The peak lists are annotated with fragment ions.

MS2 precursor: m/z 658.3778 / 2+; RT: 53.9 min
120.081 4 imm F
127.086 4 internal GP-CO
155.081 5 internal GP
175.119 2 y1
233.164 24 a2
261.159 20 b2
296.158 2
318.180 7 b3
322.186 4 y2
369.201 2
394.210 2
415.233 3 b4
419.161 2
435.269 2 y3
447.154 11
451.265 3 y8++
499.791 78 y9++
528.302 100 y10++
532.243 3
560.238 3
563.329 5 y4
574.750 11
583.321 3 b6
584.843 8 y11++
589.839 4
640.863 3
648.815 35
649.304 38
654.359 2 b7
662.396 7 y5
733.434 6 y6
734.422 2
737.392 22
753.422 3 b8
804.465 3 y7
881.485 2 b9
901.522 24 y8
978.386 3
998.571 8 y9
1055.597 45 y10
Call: FLGPPAAVQLFR
Estimated probability: 0.99
Modified residues: none; Elemental formula: C64H98N16O14; Calculated mass: 1314.7448 Da; Error: -2.9 ppm; Intensity explained: 72%; Backbone bonds with an ion: 11 of 11; Residues the ladder does not order: none

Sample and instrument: Method used for fragmentation: HCD. The peptides are synthetic standards.